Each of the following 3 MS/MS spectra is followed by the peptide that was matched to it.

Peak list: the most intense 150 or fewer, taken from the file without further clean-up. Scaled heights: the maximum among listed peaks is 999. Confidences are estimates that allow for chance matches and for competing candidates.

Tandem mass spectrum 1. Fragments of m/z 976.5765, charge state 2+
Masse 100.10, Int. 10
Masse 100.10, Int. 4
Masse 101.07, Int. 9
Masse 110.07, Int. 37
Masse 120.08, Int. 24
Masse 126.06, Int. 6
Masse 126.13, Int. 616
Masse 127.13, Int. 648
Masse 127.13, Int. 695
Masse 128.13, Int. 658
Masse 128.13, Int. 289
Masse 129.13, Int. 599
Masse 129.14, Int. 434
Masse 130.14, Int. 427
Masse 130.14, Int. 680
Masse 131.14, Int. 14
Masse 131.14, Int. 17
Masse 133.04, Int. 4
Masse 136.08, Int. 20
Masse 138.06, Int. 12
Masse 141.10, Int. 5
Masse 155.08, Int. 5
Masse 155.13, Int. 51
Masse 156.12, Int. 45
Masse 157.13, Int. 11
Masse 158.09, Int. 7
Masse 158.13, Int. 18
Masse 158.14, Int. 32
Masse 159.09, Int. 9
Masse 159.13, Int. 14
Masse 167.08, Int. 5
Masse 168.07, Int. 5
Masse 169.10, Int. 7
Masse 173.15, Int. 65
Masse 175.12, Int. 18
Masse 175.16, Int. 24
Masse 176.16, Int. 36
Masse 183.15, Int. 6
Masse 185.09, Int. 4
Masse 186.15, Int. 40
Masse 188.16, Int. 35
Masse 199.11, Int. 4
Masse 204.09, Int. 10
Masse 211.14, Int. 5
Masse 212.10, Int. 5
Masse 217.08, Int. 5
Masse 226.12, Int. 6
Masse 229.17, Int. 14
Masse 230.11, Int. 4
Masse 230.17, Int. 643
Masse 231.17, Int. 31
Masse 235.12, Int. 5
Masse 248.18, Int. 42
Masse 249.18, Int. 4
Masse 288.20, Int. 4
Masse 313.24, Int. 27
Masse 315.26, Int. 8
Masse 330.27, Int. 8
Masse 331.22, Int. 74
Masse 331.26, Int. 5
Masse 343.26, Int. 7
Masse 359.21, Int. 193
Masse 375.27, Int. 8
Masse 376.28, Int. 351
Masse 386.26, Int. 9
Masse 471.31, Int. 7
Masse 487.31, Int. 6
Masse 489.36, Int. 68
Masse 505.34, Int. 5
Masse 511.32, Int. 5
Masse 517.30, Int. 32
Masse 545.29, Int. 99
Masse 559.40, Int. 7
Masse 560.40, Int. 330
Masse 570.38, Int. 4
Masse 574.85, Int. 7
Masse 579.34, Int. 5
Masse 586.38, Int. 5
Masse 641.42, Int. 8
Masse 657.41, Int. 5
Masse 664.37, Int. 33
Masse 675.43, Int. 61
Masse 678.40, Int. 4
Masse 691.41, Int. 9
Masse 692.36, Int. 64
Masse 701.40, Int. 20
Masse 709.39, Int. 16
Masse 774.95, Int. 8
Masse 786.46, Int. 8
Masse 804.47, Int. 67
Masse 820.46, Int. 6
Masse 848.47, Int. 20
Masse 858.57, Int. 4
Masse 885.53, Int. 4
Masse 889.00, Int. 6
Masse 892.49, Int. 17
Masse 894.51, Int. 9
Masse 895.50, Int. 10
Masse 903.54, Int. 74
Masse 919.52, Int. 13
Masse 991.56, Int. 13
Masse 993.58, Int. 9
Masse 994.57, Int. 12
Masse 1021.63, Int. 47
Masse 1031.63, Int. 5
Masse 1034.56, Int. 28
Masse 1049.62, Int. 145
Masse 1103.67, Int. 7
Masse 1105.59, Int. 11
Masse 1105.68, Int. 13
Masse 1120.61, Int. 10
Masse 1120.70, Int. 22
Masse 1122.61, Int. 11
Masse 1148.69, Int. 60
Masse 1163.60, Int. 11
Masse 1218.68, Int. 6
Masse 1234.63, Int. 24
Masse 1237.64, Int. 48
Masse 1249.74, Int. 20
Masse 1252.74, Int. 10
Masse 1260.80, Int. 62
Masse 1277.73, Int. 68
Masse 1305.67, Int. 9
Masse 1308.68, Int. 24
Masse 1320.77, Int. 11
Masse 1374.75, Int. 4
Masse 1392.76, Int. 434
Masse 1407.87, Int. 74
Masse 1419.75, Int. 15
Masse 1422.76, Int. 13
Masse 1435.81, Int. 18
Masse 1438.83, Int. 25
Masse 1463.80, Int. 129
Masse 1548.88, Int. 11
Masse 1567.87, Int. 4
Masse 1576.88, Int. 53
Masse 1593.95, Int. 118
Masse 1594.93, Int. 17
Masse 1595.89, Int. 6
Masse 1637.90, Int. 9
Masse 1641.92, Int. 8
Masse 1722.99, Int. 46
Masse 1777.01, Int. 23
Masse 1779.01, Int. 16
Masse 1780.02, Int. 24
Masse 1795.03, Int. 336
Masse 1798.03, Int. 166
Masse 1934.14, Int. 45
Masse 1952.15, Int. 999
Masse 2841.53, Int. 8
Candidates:
  (tmt)-EWFK(tmt)VEDAIK(tmt) - near certain, 99%
Peak identities:
120.08: Imm-F
126.13: reporter
127.13: reporter
127.13: reporter
128.13: reporter
128.13: reporter
129.13: reporter
129.14: reporter
130.14: reporter
130.14: reporter
131.14: reporter
131.14: reporter
159.09: Imm-W
230.17: whole tag
231.17: whole tag M+1
331.22: a1
359.21: b1
376.28: y1
489.36: y2
505.34: int FK(tmt)
517.30: a2
545.29: b2
560.40: y3
574.85: b5²⁺
586.38: int K(tmt)VE
657.41: y4-H2O
664.37: a3
675.43: y4
691.41: int WFK(tmt)
692.36: b3
701.40: int K(tmt)VED
786.46: y5-H2O
804.47: y5
885.53: y6-H2O
903.54: y6
1021.63: a4
1049.62: b4
1120.70: a5
1148.69: b5
1249.74: a6
1260.80: y7
1277.73: b6
1374.75: b7-H2O
1392.76: b7
1407.87: y8
1435.81: a8
1463.80: b8
1548.88: a9
1576.88: b9
1593.95: y9
1952.15: prec

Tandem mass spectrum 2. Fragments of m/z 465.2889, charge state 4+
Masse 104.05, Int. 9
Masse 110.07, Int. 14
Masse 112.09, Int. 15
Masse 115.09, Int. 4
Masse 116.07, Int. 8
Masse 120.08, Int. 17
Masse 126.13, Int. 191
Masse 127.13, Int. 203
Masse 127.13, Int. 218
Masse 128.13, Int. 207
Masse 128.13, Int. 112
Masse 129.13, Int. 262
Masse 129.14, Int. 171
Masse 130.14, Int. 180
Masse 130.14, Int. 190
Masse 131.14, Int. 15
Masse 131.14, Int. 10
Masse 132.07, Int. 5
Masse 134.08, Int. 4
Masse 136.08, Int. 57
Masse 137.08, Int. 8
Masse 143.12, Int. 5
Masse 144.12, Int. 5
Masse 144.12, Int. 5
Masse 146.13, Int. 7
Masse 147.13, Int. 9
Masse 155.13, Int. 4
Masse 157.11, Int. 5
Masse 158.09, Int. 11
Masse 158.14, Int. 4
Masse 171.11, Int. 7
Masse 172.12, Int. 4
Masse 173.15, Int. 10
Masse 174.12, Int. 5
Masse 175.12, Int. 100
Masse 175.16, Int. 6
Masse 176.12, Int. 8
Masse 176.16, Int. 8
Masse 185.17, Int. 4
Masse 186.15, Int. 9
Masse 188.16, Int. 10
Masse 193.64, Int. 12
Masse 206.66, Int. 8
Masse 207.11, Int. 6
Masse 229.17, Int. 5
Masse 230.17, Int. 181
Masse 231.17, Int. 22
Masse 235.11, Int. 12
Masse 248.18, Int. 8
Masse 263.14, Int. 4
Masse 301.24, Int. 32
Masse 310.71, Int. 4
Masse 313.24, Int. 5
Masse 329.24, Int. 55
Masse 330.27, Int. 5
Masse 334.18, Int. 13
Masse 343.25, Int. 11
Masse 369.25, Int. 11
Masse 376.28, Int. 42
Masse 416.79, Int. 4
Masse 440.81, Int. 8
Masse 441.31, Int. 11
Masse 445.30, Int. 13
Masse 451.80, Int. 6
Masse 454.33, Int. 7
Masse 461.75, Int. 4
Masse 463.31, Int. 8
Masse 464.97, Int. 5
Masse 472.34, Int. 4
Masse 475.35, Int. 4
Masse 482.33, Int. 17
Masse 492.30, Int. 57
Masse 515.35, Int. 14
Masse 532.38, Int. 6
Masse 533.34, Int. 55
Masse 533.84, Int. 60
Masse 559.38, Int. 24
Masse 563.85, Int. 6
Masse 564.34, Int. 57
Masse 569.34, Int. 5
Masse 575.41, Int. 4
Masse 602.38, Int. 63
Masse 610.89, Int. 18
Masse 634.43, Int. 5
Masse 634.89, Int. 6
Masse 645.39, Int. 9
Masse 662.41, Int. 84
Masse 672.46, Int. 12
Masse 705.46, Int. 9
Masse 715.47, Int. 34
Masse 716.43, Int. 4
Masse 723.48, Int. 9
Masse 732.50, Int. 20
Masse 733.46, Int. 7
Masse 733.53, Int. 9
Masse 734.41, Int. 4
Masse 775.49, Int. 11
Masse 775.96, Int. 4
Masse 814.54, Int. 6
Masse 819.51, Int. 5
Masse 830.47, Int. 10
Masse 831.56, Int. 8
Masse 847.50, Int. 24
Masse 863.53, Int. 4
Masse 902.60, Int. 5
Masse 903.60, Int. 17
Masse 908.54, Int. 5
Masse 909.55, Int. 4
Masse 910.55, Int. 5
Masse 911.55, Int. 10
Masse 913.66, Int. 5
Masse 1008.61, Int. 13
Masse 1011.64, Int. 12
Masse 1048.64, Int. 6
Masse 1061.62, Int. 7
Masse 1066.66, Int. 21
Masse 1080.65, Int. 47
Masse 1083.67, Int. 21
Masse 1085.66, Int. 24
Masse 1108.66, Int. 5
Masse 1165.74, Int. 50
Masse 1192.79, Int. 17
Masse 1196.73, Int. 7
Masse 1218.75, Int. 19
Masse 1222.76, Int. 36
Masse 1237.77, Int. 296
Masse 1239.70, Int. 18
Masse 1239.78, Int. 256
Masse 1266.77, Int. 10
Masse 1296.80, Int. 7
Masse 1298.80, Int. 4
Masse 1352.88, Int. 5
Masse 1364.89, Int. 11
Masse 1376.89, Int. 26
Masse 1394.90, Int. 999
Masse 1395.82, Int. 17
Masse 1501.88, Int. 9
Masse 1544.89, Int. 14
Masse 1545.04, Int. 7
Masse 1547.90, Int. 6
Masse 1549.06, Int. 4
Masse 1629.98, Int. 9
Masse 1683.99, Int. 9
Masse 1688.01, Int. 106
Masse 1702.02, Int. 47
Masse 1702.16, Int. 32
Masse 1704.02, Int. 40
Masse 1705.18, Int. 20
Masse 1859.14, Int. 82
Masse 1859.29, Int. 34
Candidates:
  (tmt)-RIYANMFK(tmt)K(tmt) - very likely, 90%
Peak identities:
104.05: Imm-M
112.09: Imm-R-NH3
120.08: Imm-F
126.13: reporter
127.13: reporter
127.13: reporter
128.13: reporter
128.13: reporter
129.13: reporter
129.14: reporter
130.14: reporter
130.14: reporter
131.14: reporter
131.14: reporter
136.08: Imm-Y
137.08: Imm-Y M+1
193.64: b1²⁺
230.17: whole tag
231.17: whole tag M+1
376.28: y1
440.81: y3²⁺
482.33: b2-NH3
634.43: a3
645.39: b3-NH3
705.46: a4
716.43: b4-NH3
733.46: b4
733.53: y2
819.51: a5
830.47: b5-NH3
847.50: b5
1011.64: y4
1108.66: y5-NH3
1196.73: y6

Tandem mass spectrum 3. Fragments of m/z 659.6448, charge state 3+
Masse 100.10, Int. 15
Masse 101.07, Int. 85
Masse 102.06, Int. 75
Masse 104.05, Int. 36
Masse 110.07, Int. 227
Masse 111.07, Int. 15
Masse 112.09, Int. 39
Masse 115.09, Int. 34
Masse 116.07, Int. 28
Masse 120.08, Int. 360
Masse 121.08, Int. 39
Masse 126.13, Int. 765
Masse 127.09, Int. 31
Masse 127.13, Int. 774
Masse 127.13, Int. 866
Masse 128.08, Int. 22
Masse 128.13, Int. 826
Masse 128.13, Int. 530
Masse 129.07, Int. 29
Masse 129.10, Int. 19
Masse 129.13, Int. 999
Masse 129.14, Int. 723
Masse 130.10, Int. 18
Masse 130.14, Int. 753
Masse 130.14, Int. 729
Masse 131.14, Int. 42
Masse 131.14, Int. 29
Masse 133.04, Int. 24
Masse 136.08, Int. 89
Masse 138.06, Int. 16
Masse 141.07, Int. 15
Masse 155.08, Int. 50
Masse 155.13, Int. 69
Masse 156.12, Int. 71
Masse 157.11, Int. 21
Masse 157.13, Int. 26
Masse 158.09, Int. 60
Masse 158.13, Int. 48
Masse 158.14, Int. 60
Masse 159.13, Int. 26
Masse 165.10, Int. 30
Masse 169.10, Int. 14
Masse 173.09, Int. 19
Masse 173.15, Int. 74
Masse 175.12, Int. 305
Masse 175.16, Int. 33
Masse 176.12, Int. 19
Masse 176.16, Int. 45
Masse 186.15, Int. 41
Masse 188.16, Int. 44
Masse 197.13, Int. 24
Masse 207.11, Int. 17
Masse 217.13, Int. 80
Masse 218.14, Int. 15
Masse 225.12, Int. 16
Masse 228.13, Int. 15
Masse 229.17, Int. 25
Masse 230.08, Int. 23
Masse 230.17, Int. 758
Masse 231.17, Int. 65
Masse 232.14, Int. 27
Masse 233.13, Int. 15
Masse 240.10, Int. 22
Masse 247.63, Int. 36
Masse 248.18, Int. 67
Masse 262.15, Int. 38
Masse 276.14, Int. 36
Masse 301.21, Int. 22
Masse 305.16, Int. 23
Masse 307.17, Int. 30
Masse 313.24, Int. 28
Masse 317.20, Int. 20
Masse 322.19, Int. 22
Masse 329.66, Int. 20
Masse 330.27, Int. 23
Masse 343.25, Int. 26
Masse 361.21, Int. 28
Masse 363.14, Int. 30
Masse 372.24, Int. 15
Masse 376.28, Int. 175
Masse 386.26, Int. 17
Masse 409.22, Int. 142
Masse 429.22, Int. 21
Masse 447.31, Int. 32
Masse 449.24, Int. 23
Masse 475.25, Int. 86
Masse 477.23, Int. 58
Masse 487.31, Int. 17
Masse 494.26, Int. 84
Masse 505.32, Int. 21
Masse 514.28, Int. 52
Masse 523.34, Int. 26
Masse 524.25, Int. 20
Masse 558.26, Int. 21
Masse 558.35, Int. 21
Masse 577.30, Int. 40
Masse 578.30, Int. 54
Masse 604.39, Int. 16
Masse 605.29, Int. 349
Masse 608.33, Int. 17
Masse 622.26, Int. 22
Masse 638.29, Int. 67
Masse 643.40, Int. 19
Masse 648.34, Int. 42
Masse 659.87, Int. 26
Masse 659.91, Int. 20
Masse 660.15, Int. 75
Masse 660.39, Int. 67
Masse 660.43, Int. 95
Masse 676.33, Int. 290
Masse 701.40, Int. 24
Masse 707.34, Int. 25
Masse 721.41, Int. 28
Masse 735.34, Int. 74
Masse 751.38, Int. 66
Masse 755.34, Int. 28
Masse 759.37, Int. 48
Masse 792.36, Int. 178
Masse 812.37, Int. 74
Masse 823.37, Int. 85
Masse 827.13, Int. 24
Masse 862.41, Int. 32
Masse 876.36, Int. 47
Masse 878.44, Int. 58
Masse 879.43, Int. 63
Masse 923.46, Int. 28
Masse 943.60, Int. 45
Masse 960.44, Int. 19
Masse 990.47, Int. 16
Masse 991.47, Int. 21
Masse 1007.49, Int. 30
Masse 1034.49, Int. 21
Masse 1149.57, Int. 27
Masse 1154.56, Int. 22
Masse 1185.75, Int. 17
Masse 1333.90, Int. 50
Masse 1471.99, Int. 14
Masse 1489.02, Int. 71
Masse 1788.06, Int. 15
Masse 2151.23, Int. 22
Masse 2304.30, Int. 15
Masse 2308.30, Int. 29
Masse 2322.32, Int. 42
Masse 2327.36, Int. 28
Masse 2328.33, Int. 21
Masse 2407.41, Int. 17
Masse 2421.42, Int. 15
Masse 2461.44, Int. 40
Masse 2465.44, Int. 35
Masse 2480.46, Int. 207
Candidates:
  (tmt)-SC(cam)QAM(ox)FQQINDSFR - near certain, 99%
Peak identities:
101.07: Imm-Q
104.05: Imm-M
112.09: Imm-R-NH3
120.08: Imm-F
121.08: Imm-F M+1
126.13: reporter
127.13: reporter
127.13: reporter
128.13: reporter
128.13: reporter
129.13: reporter
129.14: reporter
130.14: reporter
130.14: reporter
131.14: reporter
131.14: reporter
133.04: Imm-C(cam)
157.11: y1-H2O
158.09: y1-NH3
175.12: y1
176.12: y1 M+1
230.17: whole tag
231.17: whole tag M+1
305.16: y2-NH3
317.20: b1
322.19: y2
409.22: y3
449.24: a2
477.23: b2
524.25: y4
577.30: a3
605.29: b3
638.29: y5
648.34: a4
676.33: b4
751.38: y6
759.37: b5-CH4SO
823.37: b5
862.41: y7-NH3
879.43: y7
990.47: y8-NH3
991.47: y8-NH3 M+1
1007.49: y8
1034.49: b7-CH4SO
1154.56: y9

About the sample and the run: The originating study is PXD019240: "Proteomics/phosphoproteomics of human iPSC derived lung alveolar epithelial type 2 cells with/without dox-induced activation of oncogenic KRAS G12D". The biological material was derived from Homo sapiens. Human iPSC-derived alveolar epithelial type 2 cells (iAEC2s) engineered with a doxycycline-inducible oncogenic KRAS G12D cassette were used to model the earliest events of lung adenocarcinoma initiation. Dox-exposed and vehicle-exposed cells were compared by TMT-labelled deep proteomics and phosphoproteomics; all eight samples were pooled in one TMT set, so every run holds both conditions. The peptides come from proteins digested with trypsin. The data come from Q Exactive HF-X. Note that fragments of known charge are reported as if singly charged.